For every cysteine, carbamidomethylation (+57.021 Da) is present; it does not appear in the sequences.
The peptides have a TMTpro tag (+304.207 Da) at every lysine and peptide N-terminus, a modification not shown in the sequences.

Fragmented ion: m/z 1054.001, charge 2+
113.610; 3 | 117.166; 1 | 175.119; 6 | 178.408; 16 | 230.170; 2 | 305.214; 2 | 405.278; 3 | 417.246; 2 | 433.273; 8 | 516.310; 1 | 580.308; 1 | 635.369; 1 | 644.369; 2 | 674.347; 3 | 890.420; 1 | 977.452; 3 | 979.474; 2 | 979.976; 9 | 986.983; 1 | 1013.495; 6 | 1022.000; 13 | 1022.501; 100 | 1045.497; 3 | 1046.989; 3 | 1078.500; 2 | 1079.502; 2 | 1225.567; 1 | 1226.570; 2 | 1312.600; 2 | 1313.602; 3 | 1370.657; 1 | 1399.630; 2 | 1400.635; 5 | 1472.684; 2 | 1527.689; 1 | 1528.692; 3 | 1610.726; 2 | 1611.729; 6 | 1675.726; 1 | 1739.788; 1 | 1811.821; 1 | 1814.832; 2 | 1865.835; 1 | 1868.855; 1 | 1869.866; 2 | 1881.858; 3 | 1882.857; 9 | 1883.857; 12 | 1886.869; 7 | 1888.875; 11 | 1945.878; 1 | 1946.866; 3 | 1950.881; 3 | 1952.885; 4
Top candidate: QM[+15.9949]QSSFTSSEQELER
Reliability: 90%
PTMs: oxidation on M2; Chemical formula: C80[13C]7H140N22[15N]2O34S; Calculated monoisotopic mass: 2105.9860 Da; Explained intensity: 21%; Bond coverage: 11 of 14; Protein's organism: Homo sapiens; Observed mass: 2105.987 Da
What each peak is:
| m/z | ion |
|---|---|
| 175.119 | y1+ |
| 305.214 | tag ion |
| 405.278 | a1+ |
| 417.246 | y3+ |
| 433.273 | b1+ |
| 516.310 | b2-CH4SO+ |
| 580.308 | b2+ |
| 644.369 | b3-CH4SO+ |
| 674.347 | y5+ |
| 890.420 | y7+ |
| 977.452 | y8+ |
| 1022.000 | prec-CH4SO++ |
| 1078.500 | y9+ |
| 1079.502 | y9+ 13C |
| 1225.567 | y10+ |
| 1226.570 | y10+ 13C |
| 1312.600 | y11+ |
| 1313.602 | y11+ 13C |
| 1399.630 | y12+ |
| 1527.689 | y13+ |
| 1610.726 | y14-CH4SO+ |

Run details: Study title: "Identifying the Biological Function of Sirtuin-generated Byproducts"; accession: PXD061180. This sample is of Homo sapiens origin. The sample: strain: HCT116; material: cell lysate; extract: soluble fraction after 48-58 °C heat gradient; multiplexed treatments: water control, O-acetyl-ADP-ribose, ADP-ribose, nicotinamide, NAD, AMP (1 mM each). Digested with trypsin. How were the spectra acquired? On Orbitrap Fusion Lumos, using HCD.